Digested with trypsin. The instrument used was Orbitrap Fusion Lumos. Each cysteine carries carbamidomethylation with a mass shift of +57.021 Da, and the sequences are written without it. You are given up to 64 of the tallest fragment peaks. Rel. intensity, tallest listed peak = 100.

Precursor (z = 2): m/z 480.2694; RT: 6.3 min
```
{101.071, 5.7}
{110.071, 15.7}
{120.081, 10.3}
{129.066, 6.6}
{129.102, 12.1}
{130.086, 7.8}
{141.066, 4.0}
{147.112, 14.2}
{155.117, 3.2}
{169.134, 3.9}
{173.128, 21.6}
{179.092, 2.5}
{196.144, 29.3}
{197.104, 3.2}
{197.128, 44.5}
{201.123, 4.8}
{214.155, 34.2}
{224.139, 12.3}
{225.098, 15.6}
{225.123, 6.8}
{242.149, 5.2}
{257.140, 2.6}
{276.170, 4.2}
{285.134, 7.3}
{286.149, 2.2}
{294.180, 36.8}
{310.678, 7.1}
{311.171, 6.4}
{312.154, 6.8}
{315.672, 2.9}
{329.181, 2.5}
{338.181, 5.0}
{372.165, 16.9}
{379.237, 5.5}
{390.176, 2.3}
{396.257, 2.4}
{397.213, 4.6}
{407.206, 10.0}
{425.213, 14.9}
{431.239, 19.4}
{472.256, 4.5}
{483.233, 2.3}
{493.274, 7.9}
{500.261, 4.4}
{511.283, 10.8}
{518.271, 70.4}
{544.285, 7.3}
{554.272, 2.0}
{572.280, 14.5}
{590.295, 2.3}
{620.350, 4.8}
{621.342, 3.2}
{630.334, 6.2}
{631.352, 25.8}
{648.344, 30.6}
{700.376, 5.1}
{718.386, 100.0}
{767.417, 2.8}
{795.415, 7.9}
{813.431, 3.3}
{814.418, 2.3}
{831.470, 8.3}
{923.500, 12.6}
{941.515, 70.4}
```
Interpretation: QLSISHFK (high, 99%)
Precursor error: +0.7 ppm
Explained intensity: 67%
Order taken from the database: none
Ion assignments: 101.071: a1, 110.071: Imm-H, 120.081: Imm-F, 129.102: y1-18, 130.086: y1-17, 147.112: y1, 173.128: internal LS-28, 197.104: internal SH-28, 201.123: internal LS, 214.155: a2, 224.139: b2-18, 225.098: internal SH, 225.123: b2-17, 242.149: b2, 257.140: internal HF-28, 276.170: y2-18, 285.134: internal HF, 294.180: y2, 311.171: b3-18, 312.154: b3-17, 329.181: b3, 338.181: internal ISH, 372.165: internal SHF, 425.213: internal SISH, 431.239: y3, 500.261: y4-18, 511.283: b5-18, 518.271: y4, 631.352: y5, 648.344: b6-18, 700.376: y6-18, 718.386: y6, 795.415: b7-18, 831.470: y7